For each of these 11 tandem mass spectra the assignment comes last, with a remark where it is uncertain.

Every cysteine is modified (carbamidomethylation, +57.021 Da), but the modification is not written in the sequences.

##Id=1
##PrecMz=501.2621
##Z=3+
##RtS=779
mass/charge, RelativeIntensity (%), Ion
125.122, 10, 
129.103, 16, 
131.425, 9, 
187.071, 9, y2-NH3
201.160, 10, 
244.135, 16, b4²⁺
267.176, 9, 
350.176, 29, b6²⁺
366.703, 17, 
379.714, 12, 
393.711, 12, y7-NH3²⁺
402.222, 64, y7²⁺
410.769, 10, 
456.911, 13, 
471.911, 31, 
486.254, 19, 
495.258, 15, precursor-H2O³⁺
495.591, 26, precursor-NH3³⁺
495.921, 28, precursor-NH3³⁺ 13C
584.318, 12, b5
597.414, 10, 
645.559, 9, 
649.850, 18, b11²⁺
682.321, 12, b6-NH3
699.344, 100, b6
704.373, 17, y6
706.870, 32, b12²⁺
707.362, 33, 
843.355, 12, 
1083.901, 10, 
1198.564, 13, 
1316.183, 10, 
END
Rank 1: DRKSPDVKRESNA
Estimated confidence: very strong, 99%
Lower-ranked matches: none found
Precursor error: +0.0 ppm

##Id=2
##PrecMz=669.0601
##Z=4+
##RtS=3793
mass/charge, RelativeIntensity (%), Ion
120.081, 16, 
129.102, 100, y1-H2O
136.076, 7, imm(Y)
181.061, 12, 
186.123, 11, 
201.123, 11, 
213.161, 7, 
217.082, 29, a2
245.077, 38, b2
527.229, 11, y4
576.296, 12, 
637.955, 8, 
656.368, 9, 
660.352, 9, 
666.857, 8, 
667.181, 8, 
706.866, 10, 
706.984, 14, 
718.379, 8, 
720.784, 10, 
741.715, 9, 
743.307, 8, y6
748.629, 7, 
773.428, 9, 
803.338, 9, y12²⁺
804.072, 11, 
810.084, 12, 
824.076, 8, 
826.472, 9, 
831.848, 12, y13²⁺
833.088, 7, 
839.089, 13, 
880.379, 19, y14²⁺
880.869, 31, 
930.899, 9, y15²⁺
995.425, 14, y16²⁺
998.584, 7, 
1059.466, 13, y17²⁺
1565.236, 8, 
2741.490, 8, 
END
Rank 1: DEIVVKETPGLCRCCLSEGCYK
Estimated confidence: strong, 90%
Lower-ranked matches: none found
Precursor error: +1.7 ppm

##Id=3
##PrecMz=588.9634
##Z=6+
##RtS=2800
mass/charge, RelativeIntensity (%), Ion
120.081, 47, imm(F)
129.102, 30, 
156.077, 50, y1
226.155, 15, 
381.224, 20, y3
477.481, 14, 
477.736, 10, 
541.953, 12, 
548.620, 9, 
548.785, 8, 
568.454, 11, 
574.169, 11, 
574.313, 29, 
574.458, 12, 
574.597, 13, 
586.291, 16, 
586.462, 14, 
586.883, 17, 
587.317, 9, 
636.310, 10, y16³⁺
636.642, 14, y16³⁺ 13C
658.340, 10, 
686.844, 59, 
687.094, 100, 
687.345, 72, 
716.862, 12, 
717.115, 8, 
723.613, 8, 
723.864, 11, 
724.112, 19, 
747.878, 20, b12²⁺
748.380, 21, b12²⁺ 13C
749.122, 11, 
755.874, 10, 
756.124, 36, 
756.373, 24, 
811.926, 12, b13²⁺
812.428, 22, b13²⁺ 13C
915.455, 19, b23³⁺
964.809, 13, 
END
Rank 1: DEWRPAERQTPKKPQDNLRPEGDFEQPKH
Estimated confidence: weak, 60%
Lower-ranked matches: none found

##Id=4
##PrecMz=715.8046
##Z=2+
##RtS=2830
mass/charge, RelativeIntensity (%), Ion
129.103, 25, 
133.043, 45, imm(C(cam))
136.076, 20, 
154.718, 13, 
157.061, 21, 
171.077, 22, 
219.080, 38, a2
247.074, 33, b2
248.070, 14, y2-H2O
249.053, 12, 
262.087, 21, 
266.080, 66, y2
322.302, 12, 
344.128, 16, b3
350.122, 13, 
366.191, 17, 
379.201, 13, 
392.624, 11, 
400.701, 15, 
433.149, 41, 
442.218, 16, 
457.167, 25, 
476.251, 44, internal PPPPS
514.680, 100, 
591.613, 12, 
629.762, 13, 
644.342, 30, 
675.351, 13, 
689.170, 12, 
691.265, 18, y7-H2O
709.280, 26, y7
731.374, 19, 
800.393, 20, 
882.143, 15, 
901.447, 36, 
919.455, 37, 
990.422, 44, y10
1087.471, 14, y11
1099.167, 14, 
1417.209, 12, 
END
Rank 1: DMPPPPSPASSTCS
Estimated confidence: strong, 90%
Lower-ranked matches: none found
Precursor error: +6.5 ppm

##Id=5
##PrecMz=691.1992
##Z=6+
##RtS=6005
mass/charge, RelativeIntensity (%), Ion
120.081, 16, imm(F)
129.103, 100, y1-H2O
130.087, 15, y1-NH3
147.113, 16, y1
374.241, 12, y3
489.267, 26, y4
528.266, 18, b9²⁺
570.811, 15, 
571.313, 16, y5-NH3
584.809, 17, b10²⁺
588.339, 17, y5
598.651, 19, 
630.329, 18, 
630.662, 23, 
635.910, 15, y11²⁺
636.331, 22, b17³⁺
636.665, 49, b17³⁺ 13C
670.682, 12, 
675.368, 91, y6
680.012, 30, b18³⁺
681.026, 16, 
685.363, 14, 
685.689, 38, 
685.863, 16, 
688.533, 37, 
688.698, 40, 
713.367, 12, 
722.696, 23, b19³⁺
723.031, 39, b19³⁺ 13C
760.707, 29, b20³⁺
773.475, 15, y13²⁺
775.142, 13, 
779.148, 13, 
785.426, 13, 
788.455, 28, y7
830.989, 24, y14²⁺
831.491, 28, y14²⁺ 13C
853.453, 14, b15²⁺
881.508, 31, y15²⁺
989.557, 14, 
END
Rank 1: DENRKLGNQIISSIHSNMQNTTDQFKLLKISVDQVK
Estimated confidence: strong, 90%
Lower-ranked matches: none found
Precursor error: -1.8 ppm

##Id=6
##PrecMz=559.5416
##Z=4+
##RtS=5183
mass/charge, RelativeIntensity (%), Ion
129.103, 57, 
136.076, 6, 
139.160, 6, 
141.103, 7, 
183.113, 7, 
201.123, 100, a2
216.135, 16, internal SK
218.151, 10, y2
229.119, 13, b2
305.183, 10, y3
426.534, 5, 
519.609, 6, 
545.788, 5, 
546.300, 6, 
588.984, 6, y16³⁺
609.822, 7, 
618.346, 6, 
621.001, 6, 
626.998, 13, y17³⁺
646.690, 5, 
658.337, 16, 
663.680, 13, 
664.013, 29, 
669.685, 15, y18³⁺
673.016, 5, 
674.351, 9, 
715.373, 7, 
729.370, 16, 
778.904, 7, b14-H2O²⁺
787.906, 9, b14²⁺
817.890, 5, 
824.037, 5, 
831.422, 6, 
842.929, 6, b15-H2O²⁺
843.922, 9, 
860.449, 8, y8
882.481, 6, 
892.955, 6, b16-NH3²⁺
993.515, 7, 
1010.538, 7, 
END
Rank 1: DLQNEVQRLAAHAQQVESKA
Estimated confidence: strong, 90%
Lower-ranked matches: none found
Precursor error: -1.4 ppm

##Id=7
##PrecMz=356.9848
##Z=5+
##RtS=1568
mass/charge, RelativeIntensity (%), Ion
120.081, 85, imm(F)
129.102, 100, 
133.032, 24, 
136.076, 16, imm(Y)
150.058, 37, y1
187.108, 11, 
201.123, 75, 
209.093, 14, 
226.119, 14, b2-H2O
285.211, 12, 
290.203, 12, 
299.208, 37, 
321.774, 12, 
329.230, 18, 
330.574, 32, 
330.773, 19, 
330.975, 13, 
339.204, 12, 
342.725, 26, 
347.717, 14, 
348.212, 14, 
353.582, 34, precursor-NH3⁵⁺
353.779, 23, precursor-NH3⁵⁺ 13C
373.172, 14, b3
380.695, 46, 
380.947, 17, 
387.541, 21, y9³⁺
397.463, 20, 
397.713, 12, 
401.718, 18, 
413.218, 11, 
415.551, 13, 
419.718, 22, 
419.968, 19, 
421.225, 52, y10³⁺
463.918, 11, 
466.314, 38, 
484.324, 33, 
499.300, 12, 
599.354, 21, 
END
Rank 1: DKEFTKRAAYQRHM
Estimated confidence: strong, 90%
Lower-ranked matches: none found
Precursor error: +2.1 ppm

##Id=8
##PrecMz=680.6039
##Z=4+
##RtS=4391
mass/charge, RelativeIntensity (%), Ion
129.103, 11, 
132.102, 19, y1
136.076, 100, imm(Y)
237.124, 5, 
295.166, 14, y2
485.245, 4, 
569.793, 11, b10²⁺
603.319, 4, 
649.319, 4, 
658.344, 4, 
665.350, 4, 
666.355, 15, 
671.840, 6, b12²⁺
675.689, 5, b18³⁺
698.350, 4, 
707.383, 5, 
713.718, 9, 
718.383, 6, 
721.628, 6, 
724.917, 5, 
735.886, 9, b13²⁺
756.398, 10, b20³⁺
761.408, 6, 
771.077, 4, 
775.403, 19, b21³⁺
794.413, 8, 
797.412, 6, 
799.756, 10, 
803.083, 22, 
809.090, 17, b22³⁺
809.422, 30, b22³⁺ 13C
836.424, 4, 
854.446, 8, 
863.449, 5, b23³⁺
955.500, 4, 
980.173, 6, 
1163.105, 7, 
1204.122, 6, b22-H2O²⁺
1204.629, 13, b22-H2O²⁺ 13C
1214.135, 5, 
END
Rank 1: DMRHSKNVGLGFKTPREAIEGTYI
Estimated confidence: strong, 90%
Lower-ranked matches: none found
Precursor error: -1.7 ppm

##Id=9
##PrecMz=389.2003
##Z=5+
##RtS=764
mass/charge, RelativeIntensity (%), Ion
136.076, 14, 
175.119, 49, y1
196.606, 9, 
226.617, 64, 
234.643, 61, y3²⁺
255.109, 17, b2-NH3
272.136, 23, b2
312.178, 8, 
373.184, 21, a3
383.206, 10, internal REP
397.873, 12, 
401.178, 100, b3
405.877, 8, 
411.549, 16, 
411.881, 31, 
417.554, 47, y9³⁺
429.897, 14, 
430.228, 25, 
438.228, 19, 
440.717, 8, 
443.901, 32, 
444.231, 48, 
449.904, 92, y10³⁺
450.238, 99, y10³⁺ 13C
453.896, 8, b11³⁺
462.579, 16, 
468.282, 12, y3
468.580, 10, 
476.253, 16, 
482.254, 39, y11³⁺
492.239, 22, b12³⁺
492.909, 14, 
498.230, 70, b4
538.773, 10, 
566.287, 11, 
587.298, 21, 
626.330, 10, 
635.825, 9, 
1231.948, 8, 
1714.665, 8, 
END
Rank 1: DREPPPPERERDHRR
Estimated confidence: very strong, 99%
Lower-ranked matches: none found
Precursor error: -1.4 ppm

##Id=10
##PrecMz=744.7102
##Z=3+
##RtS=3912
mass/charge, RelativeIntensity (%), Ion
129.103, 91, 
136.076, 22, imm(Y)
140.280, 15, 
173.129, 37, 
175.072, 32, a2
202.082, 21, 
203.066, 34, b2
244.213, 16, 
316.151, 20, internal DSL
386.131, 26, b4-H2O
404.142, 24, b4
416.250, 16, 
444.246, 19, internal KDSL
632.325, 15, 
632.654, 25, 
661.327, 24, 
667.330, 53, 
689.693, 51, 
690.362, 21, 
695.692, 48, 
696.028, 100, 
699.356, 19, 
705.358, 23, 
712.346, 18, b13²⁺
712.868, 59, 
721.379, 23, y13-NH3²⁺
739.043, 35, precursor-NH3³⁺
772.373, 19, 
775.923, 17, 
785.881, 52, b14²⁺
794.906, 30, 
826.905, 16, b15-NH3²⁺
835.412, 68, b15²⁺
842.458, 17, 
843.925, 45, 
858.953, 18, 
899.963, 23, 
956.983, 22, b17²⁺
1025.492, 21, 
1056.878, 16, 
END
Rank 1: DSNSLKETARGTYFVKDSLT
Estimated confidence: strong, 90%
Lower-ranked matches: none found
Precursor error: +0.8 ppm

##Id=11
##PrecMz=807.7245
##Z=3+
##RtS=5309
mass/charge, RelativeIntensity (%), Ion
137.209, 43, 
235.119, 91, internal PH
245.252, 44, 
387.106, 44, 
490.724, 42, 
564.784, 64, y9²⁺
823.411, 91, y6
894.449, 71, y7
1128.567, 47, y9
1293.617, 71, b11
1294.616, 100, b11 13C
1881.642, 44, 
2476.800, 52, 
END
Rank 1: DGYRYILAEPDPHAPFRQEF
Estimated confidence: weak, 60%
Lower-ranked matches: none found

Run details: The sample was taken from Trichoplusia ni. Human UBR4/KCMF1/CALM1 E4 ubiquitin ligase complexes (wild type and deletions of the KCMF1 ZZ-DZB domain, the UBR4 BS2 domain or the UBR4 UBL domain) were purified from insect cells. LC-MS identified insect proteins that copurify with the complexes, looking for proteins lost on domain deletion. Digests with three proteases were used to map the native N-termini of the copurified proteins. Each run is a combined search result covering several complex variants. The sample: strain: High Five cells; material: purified recombinant human UBR4/KCMF1/CALM1 complex with copurified insect proteins; extract: HisTrap affinity and size-exclusion purification. Cleaved with Asp-N. Acquired on Orbitrap Exploris 480 with HCD.